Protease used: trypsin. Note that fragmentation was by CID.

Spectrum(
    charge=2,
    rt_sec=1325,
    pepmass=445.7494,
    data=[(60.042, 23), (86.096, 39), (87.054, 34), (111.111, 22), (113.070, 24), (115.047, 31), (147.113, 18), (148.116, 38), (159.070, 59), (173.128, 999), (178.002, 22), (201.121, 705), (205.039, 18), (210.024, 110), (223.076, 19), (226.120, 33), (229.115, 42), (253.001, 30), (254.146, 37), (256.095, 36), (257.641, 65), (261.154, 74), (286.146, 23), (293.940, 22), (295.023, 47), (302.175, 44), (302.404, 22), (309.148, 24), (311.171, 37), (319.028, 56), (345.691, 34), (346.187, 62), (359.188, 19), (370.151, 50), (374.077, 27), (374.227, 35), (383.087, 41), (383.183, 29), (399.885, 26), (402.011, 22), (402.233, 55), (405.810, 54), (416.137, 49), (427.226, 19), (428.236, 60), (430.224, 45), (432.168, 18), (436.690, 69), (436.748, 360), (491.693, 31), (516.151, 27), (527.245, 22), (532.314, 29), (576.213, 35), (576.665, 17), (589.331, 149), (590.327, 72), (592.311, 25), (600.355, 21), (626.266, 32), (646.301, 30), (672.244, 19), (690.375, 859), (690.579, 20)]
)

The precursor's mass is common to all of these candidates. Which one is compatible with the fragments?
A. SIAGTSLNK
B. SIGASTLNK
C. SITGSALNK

C. b and y ions matched in the spectrum: 7 for A, 6 for B and 10 for C.

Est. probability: 98%
Labelled peaks:
immonium L/I	86.096
immonium N	87.054
y1	147.113
a2	173.128
b2	201.121
y2	261.154
b3	302.175
y7++	345.691
b4	359.188
y8++	402.233
p-H2O++	436.748
y5	532.314
y6	589.331
y7	690.375